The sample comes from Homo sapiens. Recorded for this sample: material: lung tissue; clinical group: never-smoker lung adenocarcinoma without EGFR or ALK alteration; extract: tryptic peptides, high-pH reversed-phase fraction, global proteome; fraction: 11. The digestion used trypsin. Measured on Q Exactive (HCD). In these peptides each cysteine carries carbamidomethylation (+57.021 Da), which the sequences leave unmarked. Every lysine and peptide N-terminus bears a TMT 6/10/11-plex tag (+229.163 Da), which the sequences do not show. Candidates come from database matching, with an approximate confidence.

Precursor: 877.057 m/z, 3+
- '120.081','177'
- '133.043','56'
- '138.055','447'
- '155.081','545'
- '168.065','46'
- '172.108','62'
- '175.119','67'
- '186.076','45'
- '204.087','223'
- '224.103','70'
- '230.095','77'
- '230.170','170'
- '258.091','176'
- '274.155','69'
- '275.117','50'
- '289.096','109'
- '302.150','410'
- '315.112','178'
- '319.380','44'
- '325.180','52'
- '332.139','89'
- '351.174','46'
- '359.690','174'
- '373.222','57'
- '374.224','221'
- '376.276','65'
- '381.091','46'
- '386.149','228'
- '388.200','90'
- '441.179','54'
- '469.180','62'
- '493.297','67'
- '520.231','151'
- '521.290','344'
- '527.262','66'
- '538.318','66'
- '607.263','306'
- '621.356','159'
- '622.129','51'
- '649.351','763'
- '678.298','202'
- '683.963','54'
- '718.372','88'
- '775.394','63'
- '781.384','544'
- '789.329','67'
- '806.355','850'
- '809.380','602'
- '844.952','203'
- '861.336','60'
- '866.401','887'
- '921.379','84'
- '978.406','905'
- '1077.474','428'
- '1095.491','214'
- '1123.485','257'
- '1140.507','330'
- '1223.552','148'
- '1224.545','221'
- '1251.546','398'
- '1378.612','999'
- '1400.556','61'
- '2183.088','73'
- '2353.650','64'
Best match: GSFQCGPCQPGFVGDQASGCQR, high, 99%
Mods: only the fixed ones
Monoisotopic mass: 2628.1471 Da
Protein's organism: Homo sapiens
Residues whose order the peaks leave open: G1-S2, P7-C8, P10-G11, G19-Q21
Peak assignments:
mz,ion
120.081,imm F
133.043,imm C(cam)
155.081,internal GP
175.119,y1
230.095,internal PC-CO
230.170,whole tag
258.091,internal PC
289.096,internal QC
302.150,internal PGF
315.112,internal CGP
374.224,b2
386.149,internal PCQ
493.297,a3
520.231,y4
521.290,b3
607.263,y5
621.356,a4
649.351,b4
678.298,y6
781.384,a5
789.329,y7-NH3
806.355,y7
809.380,b5
866.401,b6
921.379,y8
978.406,y9
1077.474,y10
1095.491,a8
1123.485,b8
1223.552,a9
1224.545,y11
1251.546,b9
1378.612,y13